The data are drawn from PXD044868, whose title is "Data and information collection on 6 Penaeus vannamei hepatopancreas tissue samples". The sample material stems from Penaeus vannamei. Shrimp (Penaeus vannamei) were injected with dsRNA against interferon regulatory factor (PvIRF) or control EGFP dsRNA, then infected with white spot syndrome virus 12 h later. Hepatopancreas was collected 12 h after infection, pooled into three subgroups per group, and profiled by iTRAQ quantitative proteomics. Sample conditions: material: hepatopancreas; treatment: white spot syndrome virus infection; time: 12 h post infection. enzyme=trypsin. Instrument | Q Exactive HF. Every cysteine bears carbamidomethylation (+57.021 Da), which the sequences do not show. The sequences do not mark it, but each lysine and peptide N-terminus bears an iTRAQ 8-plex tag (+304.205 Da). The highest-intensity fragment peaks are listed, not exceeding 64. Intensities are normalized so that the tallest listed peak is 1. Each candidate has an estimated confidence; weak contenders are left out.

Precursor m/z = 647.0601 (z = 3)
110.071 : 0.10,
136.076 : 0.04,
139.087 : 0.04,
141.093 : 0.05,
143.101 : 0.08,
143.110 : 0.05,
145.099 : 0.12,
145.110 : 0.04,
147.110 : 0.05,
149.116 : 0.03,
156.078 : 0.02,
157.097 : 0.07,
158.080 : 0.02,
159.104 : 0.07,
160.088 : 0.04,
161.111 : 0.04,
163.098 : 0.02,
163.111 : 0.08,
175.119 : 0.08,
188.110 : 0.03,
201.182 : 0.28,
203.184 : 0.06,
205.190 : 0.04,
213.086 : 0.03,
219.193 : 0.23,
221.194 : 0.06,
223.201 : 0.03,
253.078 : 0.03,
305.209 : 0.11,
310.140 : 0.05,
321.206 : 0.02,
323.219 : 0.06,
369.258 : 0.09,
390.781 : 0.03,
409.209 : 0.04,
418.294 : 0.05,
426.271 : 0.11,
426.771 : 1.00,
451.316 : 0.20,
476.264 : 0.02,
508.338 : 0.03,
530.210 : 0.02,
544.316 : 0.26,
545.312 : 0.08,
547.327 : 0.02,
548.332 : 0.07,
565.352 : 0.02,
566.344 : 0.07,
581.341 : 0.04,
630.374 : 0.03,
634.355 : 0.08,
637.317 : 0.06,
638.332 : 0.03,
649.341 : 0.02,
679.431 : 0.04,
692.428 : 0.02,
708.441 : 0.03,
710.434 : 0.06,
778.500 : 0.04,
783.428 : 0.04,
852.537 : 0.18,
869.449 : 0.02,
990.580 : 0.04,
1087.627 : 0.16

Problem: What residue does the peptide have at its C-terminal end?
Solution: Lysine, written K.

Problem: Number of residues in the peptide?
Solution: Peptide length = 9 residues.

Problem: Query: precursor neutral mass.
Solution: 1938.158 Da, the result of (m/z minus 1.00728) times 3.

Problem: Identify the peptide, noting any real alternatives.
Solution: KDPPDVLDK
Chance of being right: 99%

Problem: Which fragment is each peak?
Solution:
m/z 451.316: y1
m/z 566.344: y2
m/z 679.431: y3
m/z 778.500: y4
m/z 990.580: y6
m/z 1087.627: y7
m/z 544.316: y7++
m/z 369.258: b1++
m/z 852.537: b2
m/z 426.771: b2++
m/z 581.341: b5++
m/z 548.332: y2-H2O
m/z 213.086: int. DP
m/z 310.140: int. DPP
m/z 409.209: int. PPDV
m/z 637.317: int. PPDVLD
m/z 305.209: intact tag

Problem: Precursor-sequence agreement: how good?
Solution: Expected m/z 647.0591; deviation +1.6 ppm.

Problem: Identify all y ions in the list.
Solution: y1, y2, y3, y4, y6 and y7.

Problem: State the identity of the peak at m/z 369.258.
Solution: m/z 369.258 is b1++: the first residue (K), charge 2+.